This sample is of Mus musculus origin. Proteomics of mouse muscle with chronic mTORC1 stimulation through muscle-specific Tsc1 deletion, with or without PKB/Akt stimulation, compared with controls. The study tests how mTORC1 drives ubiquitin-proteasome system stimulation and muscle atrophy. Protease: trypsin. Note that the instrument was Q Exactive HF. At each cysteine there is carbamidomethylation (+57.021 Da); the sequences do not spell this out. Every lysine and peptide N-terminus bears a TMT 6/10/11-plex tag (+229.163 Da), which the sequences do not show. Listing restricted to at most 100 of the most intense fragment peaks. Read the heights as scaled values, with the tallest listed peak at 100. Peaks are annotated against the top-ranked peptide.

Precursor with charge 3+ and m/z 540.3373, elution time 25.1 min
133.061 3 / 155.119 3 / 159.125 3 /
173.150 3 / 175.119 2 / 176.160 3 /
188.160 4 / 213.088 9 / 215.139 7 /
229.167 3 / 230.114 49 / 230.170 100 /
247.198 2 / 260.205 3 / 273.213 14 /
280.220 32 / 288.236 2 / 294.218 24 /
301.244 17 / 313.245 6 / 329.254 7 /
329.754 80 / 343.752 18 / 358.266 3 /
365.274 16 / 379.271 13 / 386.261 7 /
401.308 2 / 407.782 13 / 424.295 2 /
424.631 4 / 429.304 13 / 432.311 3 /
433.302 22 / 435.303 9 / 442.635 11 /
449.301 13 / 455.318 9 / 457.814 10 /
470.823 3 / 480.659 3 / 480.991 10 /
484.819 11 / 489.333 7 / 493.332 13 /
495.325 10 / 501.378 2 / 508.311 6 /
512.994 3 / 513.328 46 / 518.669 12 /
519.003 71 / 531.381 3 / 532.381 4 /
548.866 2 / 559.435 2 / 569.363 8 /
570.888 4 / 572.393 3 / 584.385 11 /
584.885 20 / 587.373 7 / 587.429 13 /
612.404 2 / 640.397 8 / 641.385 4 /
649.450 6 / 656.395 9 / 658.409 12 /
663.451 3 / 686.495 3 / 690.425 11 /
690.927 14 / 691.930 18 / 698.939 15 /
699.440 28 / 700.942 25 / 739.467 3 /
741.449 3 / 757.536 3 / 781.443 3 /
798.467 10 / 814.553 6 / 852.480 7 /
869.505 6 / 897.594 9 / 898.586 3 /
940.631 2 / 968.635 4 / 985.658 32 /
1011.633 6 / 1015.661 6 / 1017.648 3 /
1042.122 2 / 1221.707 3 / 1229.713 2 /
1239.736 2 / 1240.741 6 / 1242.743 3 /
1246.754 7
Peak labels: 175.12 = y1 +R | 658.41 = y5 | 587.43 = b1 +K | 294.22 = b1++ | 686.50 = b2 +V | 343.75 = b2++ | 814.55 = b3 +Q | 407.78 = b3++ | 641.39 = y5-NH3 | 869.51 = y7-CH4SO | 897.59 = b4-CH4SO | 1242.74 = b6-H2O | 559.44 = a1 | 519.00 = precursor-CH4SO+++ | 230.17 = cleaved tag
ID: KVQM(ox)LWALR - probable, 85%
Molecular formula: C69[13C]8H129N17[15N]2O16S
Precursor mass error: +6.6 ppm
Share of listed intensity explained: 26%
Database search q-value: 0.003
Protein match: D-2-hydroxyglutarate dehydrogenase, mitochondrial (D2hgdh, Q8CIM3)
Residues: 392-400
Neutral mass: 1617.990 Da